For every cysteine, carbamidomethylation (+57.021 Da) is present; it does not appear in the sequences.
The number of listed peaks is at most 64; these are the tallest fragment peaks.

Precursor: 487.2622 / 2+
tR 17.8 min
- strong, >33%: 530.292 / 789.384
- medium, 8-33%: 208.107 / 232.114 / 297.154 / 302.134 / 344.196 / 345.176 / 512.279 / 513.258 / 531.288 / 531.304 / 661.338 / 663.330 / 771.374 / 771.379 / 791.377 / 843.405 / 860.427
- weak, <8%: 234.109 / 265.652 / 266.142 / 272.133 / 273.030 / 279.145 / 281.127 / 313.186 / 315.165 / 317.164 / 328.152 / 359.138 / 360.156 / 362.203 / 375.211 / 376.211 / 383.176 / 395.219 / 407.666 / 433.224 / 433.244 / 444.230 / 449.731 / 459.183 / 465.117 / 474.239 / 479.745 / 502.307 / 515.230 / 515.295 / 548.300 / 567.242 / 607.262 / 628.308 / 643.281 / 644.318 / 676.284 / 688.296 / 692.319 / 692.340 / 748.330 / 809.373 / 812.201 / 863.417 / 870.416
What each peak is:
- y5^2, 265.652
- internal-PAQ, 297.154
- b3, 313.186
- y3-H2O, 344.196
- y3-NH3, 345.176
- y3, 362.203
- y4, 433.244
- b4, 444.230
- y5-H2O, 512.279
- y5-NH3, 513.258
- y5, 530.292
- y6-NH3, 644.318
- y6, 661.338
- y7-H2O, 771.379
- y7, 789.384
- y8-NH3, 843.405
- y8, 860.427
Proposed peptide: LAQMPAQSK
Match confidence: secure
PTMs: none
Elemental formula: C41H72N12O13S
Monoisotopic mass: 972.5063 Da
Error: +3.7 ppm
From protein: Glycosyltransferase (CCNA_01104, A0A0H3C8N1)
Residues: 60-68
Species: Caulobacter vibrioides
Order not fixed by the main ion series: Q7-K9

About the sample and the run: The analysed material came from Caulobacter vibrioides NA1000. Experimental condition: strain: NA1000; material: whole cells. Enzyme: trypsin. The experiment used timsTOF Pro as its mass spectrometer.